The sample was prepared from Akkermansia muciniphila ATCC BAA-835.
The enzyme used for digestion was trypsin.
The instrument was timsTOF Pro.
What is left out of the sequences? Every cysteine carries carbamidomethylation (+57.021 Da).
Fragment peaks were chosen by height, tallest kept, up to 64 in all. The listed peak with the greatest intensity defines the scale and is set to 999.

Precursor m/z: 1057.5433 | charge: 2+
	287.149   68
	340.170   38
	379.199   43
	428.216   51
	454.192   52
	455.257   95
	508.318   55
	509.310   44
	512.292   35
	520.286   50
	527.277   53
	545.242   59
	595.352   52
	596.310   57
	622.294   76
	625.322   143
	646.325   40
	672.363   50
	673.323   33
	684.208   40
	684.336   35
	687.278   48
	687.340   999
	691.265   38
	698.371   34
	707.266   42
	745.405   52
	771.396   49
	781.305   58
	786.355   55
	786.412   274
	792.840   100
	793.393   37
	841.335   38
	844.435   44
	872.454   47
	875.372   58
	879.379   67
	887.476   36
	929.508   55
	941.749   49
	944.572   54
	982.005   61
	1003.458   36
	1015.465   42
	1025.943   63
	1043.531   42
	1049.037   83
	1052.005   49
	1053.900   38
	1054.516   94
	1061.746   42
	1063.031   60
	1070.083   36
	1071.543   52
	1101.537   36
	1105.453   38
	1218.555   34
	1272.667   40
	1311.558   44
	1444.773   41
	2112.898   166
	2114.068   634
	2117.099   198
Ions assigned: 455.26 [b4], 527.28 [y10-H2O²⁺], 687.34 [y6], 771.40 [y14-NH3²⁺], 786.41 [y7], 1049.04 [precursor-NH3²⁺], 1054.52 [y10-NH3], 1071.54 [y10]
Match: QQVVTTWLSDAVVPGEQTR (unlikely, 25%)
Measured neutral mass: 2113.072 Da